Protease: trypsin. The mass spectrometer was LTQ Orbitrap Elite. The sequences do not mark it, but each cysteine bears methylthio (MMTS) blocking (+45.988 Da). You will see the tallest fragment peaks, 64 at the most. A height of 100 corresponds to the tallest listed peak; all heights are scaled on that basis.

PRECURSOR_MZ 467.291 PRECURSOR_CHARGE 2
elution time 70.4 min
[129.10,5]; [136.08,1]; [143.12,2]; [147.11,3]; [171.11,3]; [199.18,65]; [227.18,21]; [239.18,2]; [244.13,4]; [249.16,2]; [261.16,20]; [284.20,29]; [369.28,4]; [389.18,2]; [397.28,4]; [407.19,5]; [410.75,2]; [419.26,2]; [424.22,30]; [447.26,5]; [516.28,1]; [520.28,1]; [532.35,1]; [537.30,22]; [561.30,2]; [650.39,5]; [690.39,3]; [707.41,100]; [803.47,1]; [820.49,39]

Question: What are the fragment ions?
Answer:
129.10  y1-H2O
136.08  imm Y
143.12  LG-CO internal
147.11  y1
171.11  LG internal
199.18  a2
227.18  b2
244.13  y2-NH3
261.16  y2
284.20  b3
369.28  a4
397.28  b4
407.19  y3-NH3
410.75  y7^2
424.22  y3
447.26  GIIY internal
520.28  y4-NH3
537.30  y4
650.39  y5
690.39  y6-NH3
707.41  y6
803.47  y7-NH3
820.49  y7

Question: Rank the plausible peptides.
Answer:
  ILGIIYNK (99%)

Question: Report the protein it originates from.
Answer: Uncharacterized protein (POCTA_138.1.T0710179, A0A8S1VPL6, Paramecium octaurelia), residues 391 to 398; number of other genes with the same peptide: 8.